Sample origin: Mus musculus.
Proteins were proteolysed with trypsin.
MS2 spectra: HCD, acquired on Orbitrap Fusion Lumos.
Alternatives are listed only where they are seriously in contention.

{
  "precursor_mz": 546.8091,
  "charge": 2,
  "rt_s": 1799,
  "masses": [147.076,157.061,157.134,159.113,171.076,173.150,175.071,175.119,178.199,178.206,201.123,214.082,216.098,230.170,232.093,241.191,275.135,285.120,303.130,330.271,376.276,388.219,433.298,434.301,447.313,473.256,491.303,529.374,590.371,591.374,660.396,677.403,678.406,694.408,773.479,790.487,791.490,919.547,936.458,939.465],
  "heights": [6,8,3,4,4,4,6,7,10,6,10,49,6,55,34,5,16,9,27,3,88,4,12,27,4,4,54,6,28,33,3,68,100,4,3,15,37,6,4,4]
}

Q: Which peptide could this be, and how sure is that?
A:
#1 SSGALSVDK(+229.16) (99%)

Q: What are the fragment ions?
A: a2+ 147.08 | b2-H2O+ 157.06 | b2+ 175.07 | LS internal 201.12 | b3-H2O+ 214.08 | SGA internal 216.10 | cleaved tag 230.17 | b3+ 232.09 | a4+ 275.14 | b4-H2O+ 285.12 | b4+ 303.13 | y1+ 376.28 | y2+ 491.30 | y3+ 590.37 | y4+ 677.40 | y5+ 790.49

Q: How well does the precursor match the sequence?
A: The computed m/z is 546.8085; the error is therefore +1.0 ppm.

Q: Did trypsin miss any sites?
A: Count: 0.

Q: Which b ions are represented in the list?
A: b2, b3 and b4.